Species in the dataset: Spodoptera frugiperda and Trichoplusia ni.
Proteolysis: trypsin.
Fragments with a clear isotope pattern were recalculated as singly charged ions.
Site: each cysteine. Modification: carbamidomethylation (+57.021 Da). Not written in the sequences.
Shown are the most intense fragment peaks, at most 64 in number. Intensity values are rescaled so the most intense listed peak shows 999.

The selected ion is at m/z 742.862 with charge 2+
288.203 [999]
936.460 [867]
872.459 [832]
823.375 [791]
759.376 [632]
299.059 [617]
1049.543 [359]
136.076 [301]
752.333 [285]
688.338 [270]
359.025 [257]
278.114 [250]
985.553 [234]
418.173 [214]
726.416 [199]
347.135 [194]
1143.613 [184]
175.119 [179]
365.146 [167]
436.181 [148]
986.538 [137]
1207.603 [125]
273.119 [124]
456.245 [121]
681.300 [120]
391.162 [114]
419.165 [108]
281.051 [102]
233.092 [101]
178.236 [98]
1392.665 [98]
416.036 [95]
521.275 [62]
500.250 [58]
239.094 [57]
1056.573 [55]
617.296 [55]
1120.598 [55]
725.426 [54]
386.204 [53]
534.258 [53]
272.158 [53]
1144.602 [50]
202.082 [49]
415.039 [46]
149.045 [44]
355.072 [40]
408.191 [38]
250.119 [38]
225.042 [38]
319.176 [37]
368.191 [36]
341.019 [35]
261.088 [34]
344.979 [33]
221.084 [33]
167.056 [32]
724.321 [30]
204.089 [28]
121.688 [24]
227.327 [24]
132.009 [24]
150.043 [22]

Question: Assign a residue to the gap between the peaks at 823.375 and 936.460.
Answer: Gap of 113.085 observed, consistent with residue mass 113.084 for leucine or isoleucine (L/I).

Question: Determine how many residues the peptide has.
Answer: 14 residues.

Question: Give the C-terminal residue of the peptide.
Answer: That is arginine (R).

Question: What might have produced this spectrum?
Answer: YNSAIIAAM[Oxidation]SQSGR, high, 99%

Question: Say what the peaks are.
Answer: 136.076 is imm(Y) | 175.119 is y1 | 250.119 is a2 | 261.088 is b2-NH3 | 273.119 is NSA internal | 278.114 is b2 | 319.176 is y3 | 347.135 is b3-H2O | 365.146 is b3 | 386.204 is NSAI internal | 408.191 is a4 | 418.173 is b4-H2O | 436.181 is b4 | 681.300 is y6 | 688.338 is y7-CH4SO | 752.333 is y7 | 759.376 is y8-CH4SO | 823.375 is y8 | 872.459 is y9-CH4SO | 936.460 is y9 | 1049.543 is y10 | 1143.613 is y12-CH4SO | 1207.603 is y12

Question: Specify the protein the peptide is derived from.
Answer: Protein artichoke (LOC113496318, A0A7E5VSG8, Trichoplusia ni), residues 795 to 808.

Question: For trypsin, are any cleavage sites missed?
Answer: There are none.

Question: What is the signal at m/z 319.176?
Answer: The peak at m/z 319.176 comes from y3, that is, the last 3 residues (SGR), charge 1+.